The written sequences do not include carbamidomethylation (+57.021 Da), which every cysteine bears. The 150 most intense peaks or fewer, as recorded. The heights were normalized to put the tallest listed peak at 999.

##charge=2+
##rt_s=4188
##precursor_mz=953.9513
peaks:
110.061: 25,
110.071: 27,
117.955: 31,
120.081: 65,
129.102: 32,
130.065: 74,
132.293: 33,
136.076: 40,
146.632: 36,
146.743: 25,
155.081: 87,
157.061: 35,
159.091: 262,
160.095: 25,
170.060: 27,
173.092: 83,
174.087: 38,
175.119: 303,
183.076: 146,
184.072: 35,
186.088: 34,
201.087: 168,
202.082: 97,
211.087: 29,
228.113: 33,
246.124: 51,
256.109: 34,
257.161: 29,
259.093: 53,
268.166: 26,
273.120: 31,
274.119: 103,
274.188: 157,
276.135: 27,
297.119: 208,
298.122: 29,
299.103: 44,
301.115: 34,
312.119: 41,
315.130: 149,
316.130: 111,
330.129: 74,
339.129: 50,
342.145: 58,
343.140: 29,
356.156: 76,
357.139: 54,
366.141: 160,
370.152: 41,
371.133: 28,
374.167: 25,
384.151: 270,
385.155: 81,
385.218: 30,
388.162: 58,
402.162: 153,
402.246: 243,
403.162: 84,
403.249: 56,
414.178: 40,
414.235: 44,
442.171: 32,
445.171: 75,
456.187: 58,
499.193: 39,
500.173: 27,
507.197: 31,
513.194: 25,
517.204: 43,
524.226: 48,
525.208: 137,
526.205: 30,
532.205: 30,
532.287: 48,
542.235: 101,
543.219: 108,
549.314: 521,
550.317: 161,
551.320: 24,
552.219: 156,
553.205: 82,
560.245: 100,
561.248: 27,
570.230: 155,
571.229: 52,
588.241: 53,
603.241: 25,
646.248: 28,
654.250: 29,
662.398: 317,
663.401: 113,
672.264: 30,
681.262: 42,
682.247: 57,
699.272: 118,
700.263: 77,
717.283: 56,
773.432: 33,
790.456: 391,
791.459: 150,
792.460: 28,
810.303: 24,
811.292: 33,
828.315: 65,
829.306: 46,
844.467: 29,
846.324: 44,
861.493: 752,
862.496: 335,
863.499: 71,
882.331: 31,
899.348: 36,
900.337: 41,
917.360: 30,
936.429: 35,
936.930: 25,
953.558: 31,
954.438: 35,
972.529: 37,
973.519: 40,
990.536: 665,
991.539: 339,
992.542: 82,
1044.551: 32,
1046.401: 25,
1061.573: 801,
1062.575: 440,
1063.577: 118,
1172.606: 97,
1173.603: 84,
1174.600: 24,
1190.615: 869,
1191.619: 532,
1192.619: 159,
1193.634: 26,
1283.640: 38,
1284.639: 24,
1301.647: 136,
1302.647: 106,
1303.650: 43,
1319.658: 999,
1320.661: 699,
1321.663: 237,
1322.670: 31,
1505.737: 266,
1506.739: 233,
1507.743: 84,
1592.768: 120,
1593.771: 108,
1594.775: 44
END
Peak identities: y1 = 175.12; y2 = 274.19; y3 = 402.25; y4 = 549.31; y5 = 662.40; y6 = 790.46; y7 = 861.49; y8 = 990.54; y9 = 1061.57; y10 = 1190.62; y11 = 1319.66; y12 = 1505.74; y13 = 1592.77; b2 = 201.09; b3 = 315.13; b4 = 402.16; b5 = 588.24; b6 = 717.28; b7 = 846.32; b8 = 917.36; b9 = 1046.40; y2-NH3 = 257.16; y3-NH3 = 385.22; y4-NH3 = 532.29; y6-NH3 = 773.43; y7-NH3 = 844.47; y8-H2O = 972.53; y9-NH3 = 1044.55; y10-H2O = 1172.61; y11-H2O = 1301.65; b2-H2O = 183.08; b3-H2O = 297.12; b4-H2O = 384.15; b5-H2O = 570.23; b6-H2O = 699.27; b6-NH3 = 700.26; b7-H2O = 828.32; b7-NH3 = 829.31; b8-H2O = 899.35; b8-NH3 = 900.34; a2 = 173.09; a4 = 374.17; a5 = 560.25; int NS-CO = 174.09; int NS-H2O = 184.07; int AN = 186.09; int NS = 202.08; int SW-CO = 246.12; int SW-H2O = 256.11; int EE = 259.09; int ANS = 273.12; int SW = 274.12; int FQ = 276.14; int EEA-H2O = 312.12; int WE = 316.13; int EEA = 330.13; int NSW-H2O = 370.15; int NSW = 388.16; int SWE = 403.16; int WEE = 445.17; int NSWE = 517.20; int SWEE = 532.21; immonium F = 120.08; immonium W = 159.09; immonium W isotope = 160.10; b3-H2O isotope = 298.12; b4-H2O isotope = 385.16; y3 isotope = 403.25; y4 isotope = 550.32; y4 2nd isotope = 551.32; a5 isotope = 561.25; b5-H2O isotope = 571.23; y5 isotope = 663.40; y6 isotope = 791.46; y6 2nd isotope = 792.46; y7 isotope = 862.50; y7 2nd isotope = 863.50; y8 isotope = 991.54; y8 2nd isotope = 992.54; y9 isotope = 1062.58; y9 2nd isotope = 1063.58; y10-H2O isotope = 1173.60; y10-H2O 2nd isotope = 1174.60; y10 isotope = 1191.62; y10 2nd isotope = 1192.62; y11-H2O isotope = 1302.65; y11-H2O 2nd isotope = 1303.65; y11 isotope = 1320.66; y11 2nd isotope = 1321.66; y11 3rd isotope = 1322.67; y12 isotope = 1506.74; y12 2nd isotope = 1507.74; y13 isotope = 1593.77; y13 2nd isotope = 1594.78
Best candidate: EANSWEEAEAQIFQVR
Confidence in the match: 99%
PTMs: none
Precursor mass error: +1.2 ppm
Matched intensity: 85%
Bond coverage: 14 of 15
Measured neutral mass: 1905.888 Da

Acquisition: The proteins were cleaved with trypsin. Fragmentation: HCD; instrument: Orbitrap Exploris 480.